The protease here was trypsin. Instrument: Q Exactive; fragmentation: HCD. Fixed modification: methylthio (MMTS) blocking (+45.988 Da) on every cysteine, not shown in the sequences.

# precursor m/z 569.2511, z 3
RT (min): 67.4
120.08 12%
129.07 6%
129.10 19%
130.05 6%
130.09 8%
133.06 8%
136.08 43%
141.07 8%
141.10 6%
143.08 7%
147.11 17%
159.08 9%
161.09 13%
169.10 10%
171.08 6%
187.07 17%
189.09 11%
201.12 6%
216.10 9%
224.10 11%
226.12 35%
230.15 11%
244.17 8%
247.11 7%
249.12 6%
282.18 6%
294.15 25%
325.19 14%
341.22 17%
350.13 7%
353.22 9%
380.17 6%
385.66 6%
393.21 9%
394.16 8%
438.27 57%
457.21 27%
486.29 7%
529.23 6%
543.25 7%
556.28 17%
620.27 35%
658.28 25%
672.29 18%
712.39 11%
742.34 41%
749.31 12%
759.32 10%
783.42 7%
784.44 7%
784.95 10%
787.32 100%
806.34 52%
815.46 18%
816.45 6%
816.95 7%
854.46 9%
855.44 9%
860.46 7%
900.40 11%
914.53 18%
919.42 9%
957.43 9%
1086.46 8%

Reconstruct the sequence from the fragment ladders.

At charge 3+, a precursor m/z of 569.2511 gives a neutral mass of 1704.731 Da.

The y series is read from the C-terminus and starts from water plus a proton (19.018):
y1 147.11: +128.09 = K
y2 294.15: +147.04 = M(+15.99)
y3 457.21: +163.06 = Y
y4 620.27: +163.06 = Y
y5 749.31: +129.04 = E
y6 806.34: +57.03 = G
y7 919.42: +113.08 = L/I
Delta mass, final y ion to intact peptide (MH+): 786.32 = residues left unassigned

b series, read from the N-terminus, beginning at a proton (1.007):
b ion 529.23: +528.22 = residues left unassigned
b ion 658.28: +129.05 = E
b ion 787.32: +129.04 = E
b ion 900.40: +113.08 = L/I
b ion 957.43: +57.03 = G
b ion 1086.46: +129.03 = E

Result: <gap 528.22>EELGEYYM[+15.9949]K, incomplete where a mass is shown. Read L as L or I.

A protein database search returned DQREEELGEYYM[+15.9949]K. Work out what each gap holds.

528.22 = DQRE (calculated 528.229)
Total: 1704.730 Da calculated, 1704.731 Da from the precursor.

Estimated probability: 0.99
Ions assigned: 787.32 b6; 806.34 y6; 136.08 imm(Y); 742.34 y6-CH4SO; 620.27 y4; 457.21 y3; 658.28 b5; 294.15 y2; 129.10 y1-H2O; 147.11 y1; 556.28 y4-CH4SO; 187.07 internal GE; 749.31 y5; 900.40 b7; 230.15 y2-CH4SO; 759.32 a6; 159.08 internal GE-CO; 216.10 a2; 957.43 b8; 393.21 y3-CH4SO; 919.42 y7; 1086.46 b9; 130.09 y1-NH3; 394.16 b6²⁺; 543.25 internal QREE; 350.13 internal GEY; 529.23 b4